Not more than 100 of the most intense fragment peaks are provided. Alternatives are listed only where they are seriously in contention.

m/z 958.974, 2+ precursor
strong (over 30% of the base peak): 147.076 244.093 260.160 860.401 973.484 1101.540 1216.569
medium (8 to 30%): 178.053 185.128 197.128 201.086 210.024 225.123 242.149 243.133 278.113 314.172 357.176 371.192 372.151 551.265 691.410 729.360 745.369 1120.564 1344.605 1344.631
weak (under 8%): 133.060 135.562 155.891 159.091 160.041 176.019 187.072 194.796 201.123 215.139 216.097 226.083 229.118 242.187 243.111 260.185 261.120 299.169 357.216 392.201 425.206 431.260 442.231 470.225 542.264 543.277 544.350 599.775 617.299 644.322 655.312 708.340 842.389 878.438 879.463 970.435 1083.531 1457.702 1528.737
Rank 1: KLDGETTDLQDQIAELQ
Probability: 0.99
Elemental formula: C80H133N21O33 | Calculated monoisotopic mass: 1915.9375 Da | Bond coverage: 14 of 16 | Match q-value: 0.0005 | Species: Mus musculus | Observed mass: 1915.933 Da | Residues the ladder does not order: K1-L2, G4-E5
Ion assignments: 147.076 y1, 260.160 y2, 242.187 b2, 357.216 b3, 543.277 b5, 644.322 b6, 745.369 b7, 860.401 b8, 973.484 b9, 1101.540 b10, 551.265 b10^2, 1216.569 b11, 1344.631 b12, 1457.702 b13, 729.360 b13^2, 1528.737 b14, 242.149 y2-H2O, 243.133 y2-NH3, 371.192 y3-H2O, 442.231 y4-H2O, 842.389 b8-H2O, 1083.531 b10-H2O, 542.264 b10-H2O^2, 599.775 b11-H2O^2, 185.128 internal IA, 187.072 internal GE, 201.086 internal AE, 201.123 internal LD-CO, 216.097 internal QD-CO, 229.118 internal LD, 244.093 internal QD, 314.172 internal IAE, 357.176 internal DLQ, 372.151 internal QDQ

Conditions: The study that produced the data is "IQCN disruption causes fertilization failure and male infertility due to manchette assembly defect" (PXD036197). The sample was sourced from Mus musculus. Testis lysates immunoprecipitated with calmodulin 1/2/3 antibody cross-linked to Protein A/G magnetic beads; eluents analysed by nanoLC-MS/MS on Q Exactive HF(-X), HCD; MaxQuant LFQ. Recorded for this sample: strain: C57BL/6J; material: testis; time: 8 weeks of age; extract: calmodulin immunoprecipitation eluate. The peptides result from digestion with trypsin. Note that the instrument was Q Exactive HF. Note that fragments of known charge are reported as if singly charged.